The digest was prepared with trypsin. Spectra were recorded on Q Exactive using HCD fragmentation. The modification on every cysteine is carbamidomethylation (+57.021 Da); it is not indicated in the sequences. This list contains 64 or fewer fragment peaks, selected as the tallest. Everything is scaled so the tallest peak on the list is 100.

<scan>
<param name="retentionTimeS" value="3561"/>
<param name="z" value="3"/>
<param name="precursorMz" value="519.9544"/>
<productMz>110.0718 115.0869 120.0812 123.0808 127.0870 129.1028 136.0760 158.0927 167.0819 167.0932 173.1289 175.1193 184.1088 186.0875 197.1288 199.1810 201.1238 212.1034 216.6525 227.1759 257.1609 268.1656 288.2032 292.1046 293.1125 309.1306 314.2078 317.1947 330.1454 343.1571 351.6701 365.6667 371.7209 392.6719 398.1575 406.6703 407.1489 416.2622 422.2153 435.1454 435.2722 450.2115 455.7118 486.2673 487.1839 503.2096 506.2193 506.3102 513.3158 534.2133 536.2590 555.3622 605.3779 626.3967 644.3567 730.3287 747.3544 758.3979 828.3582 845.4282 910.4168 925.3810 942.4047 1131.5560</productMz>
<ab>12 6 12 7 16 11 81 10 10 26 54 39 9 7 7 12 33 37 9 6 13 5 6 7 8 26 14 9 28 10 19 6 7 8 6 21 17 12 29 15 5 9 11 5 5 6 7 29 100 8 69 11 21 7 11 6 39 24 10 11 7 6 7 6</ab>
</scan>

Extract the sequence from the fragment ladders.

Charge 3+ and m/z 519.9544 put the neutral mass of the precursor at 1556.841 Da.

Starting from water plus a proton (19.018), the y series reads from the C-terminus:
y1 175.1193: +156.1015 = R
y3 317.1947: +142.0754 = possibly A + A
y4 416.2622: +99.0675 = V
y5 513.3158: +97.0536 = P
y6 644.3567: +131.0409 = M
y7 758.3979: +114.0412 = N
y8 845.4282: +87.0303 = S
y? 1131.5560: +286.1278 = residues not identified by this step
From the final y ion to the full peptide (MH+): 426.29 = residues not identified by this step

Take a proton (1.007) as the start and read the b series from the N-terminus:
b2 201.1238: +200.1165 = a gap, perhaps L/I + S, or T + V
b3 314.2078: +113.0840 = L/I

b 314.2078 plus y 1131.5560 differs from the neutral mass plus two protons by 113.09 = L/I

That gives (200.1165 Da)LL(286.1278 Da)SNMPV(142.0754 Da)R; these steps do not settle the rest. I and L are not distinguished.

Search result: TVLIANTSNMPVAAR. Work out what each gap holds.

200.1165: TV, 200.116 by calculation
286.1278: ANT, 286.128 by calculation
142.0754: AA, 142.074 by calculation
The peptide's calculated mass is 1556.834 Da.

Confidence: confident, 99%
Peaks accounted for: y1-NH3 at 158.0927, a2 at 173.1289, y1 at 175.1193, b2 at 201.1238, y5++ at 257.1609, internal PVA at 268.1656, b3 at 314.2078, y3 at 317.1947, y4 at 416.2622, y14+++ at 486.2673, y5 at 513.3158, y6 at 644.3567, y7 at 758.3979, y8 at 845.4282, y11 at 1131.5560